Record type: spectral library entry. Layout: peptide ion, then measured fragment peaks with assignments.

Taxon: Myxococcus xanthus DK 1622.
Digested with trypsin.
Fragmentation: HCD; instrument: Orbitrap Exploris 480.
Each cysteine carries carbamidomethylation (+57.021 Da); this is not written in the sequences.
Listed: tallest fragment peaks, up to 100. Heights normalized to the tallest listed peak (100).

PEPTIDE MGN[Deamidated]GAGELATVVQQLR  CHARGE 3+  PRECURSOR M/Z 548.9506
250.117   5;
254.150   7;
261.160   6;
268.167   6;
271.178   12 y2-NH3;
272.175   5;
272.666   3 y4++;
283.141   6;
288.204   12 y2;
300.165   3;
314.752   3;
320.185   3;
322.194   5 y5++;
329.181   7;
342.162   20;
356.199   3;
358.162   9;
366.155   5;
374.172   11;
375.700   10;
393.840   3;
407.735   11;
408.227   4;
416.262   13 y3;
429.229   4;
431.224   3;
432.158   4 b5;
440.230   3;
443.192   7;
447.873   3;
455.249   13;
457.234   5;
461.714   3;
479.231   6;
483.737   13;
484.227   6;
497.264   5;
506.310   3;
515.325   4;
522.771   5;
527.296   5 y4-NH3;
531.260   7;
531.767   7;
532.329   20;
540.277   20;
544.321   46 y4;
600.212   6 b7-H2O;
618.223   18 b7;
619.400   4;
632.341   5;
641.323   21;
643.390   71 y5;
651.882   6;
665.301   6;
667.860   12;
703.315   5;
708.422   9;
713.296   4 b8-H2O;
717.406   6;
731.297   16 b8;
732.324   4;
739.391   6;
742.460   33 y6;
750.392   6;
752.348   4;
760.382   5;
765.389   6;
769.382   18;
770.395   6;
772.348   4;
778.388   28;
783.391   4;
795.363   4;
802.347   5 b9;
814.459   20;
835.418   5;
843.506   29 y7;
852.433   12;
863.479   27;
870.433   100;
873.465   5;
874.459   13;
879.432   7;
885.380   12 b10-H2O;
891.468   55;
896.530   10 y8-H2O;
914.547   10 y8;
948.493   4;
966.459   22;
984.474   95;
992.513   16;
995.454   7;
1009.624   4 y9-H2O
Posterior probability: 90%